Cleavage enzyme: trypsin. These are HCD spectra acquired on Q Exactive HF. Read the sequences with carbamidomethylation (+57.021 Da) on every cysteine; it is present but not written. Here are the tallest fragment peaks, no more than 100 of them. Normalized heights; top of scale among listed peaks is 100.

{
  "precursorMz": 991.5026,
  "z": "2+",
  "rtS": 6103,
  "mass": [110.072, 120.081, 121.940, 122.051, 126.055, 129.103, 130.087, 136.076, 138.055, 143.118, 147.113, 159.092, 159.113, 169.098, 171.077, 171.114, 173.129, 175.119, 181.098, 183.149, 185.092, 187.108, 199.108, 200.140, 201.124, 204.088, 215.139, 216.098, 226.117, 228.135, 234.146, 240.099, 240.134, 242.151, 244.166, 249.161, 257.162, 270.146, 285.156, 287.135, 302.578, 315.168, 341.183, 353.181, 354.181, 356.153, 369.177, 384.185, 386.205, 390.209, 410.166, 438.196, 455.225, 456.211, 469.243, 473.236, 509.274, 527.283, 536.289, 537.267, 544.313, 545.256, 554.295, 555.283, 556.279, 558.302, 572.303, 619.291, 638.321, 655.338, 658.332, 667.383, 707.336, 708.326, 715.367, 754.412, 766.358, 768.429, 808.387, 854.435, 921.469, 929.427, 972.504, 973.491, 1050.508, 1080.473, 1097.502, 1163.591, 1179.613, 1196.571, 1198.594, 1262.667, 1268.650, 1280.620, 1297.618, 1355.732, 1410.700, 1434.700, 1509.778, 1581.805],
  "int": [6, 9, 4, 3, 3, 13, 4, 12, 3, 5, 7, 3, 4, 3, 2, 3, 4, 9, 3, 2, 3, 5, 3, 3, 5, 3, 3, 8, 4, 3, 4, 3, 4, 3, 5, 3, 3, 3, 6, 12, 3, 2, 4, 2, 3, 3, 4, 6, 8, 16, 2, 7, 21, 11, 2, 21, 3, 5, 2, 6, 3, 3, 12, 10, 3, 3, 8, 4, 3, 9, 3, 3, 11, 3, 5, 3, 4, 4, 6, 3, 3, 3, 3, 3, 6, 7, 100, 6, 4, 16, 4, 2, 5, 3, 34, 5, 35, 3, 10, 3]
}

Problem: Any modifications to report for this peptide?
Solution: No modification to report.

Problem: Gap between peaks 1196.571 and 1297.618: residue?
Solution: For a gap of 101.047, the match is threonine (T), with residue mass 101.048.

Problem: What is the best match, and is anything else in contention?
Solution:
1. SVTNAVITVPAYFNDSQR, 99%

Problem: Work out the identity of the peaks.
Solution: 175.119 (y1) | 390.209 (y3) | 766.358 (y6) | 1097.502 (y9) | 1196.571 (y10) | 1297.618 (y11) | 1410.700 (y12) | 1509.778 (y13) | 187.108 (b2) | 473.236 (b5) | 572.303 (b6) | 1080.473 (y9-NH3) | 169.098 (b2-H2O) | 270.146 (b3-H2O) | 384.185 (b4-H2O) | 455.225 (b5-H2O) | 456.211 (b5-NH3) | 554.295 (b6-H2O) | 555.283 (b6-NH3) | 667.383 (b7-H2O) | 768.429 (b8-H2O) | 159.113 (a2) | 544.313 (a6) | 143.118 (int(AV-CO)) | 171.114 (int(AV)) | 173.129 (int(VT-CO)) | 201.124 (int(VT)) | 215.139 (int(IT)) | 216.098 (int(TN)) | 285.156 (int(NAV)) | 287.135 (int(TNA)) | 315.168 (int(VTN)) | 386.205 (int(VTNA)) | 120.081 (imm. F) | 136.076 (imm. Y)

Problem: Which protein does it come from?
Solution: Heat shock 70 kDa protein cognate 4 (GEV33_012327, A0A8J6H9Z3), residues 592 to 609.